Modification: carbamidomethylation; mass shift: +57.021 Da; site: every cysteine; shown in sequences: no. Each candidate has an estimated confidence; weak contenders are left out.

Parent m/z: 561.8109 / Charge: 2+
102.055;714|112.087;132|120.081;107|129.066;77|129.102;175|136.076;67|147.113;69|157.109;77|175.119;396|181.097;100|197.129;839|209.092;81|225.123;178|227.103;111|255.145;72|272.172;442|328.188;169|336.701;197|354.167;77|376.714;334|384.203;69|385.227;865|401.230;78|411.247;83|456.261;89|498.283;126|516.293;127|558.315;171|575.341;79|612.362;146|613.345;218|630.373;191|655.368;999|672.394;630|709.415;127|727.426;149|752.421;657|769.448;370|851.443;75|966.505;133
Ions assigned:
- immonium E, 102.055
- immonium R-NH3, 112.087
- immonium F, 120.081
- y1-H2O, 157.109
- y1, 175.119
- a2, 197.129
- EP-H2O internal, 209.092
- b2, 225.123
- EP internal, 227.103
- y2-NH3, 255.145
- y2, 272.172
- y5-NH3^2, 328.188
- y5^2, 336.701
- b3, 354.167
- y6-NH3^2, 376.714
- y6^2, 385.227
- PFR internal, 401.230
- y3-NH3, 411.247
- PPFR internal, 498.283
- y4-NH3, 558.315
- y4, 575.341
- y5-NH3, 655.368
- y5, 672.394
- y6-NH3, 752.421
- y6, 769.448
- b7, 851.443
Likeliest peptide: [Gln->pyro-Glu]-QIEPPFRPR
Reliability: 0.99
Mods: cyclisation to pyroglutamate on the N-terminus
Formula: C52H79N15O13
Calculated mass: 1121.5982 Da
Precursor mass error: +8.1 ppm
Share of listed intensity explained: 82%
Source protein: Protein kinase C eta type (PRKCH, P24723)
Protein's organism: Homo sapiens
Neutral mass: 1121.607 Da
Order not shown by the fragments: Q1-I2, F6-R7

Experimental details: Sample: Homo sapiens. The sample: clinical group: histologically normal; time: adult; material: CD4+ T cells; extract: basic reversed-phase peptide fractionation; method: basic reversed-phase fractionation, LTQ Orbitrap Velos; fraction: 12. Peptides were produced with trypsin as the protease. Fragmented using HCD.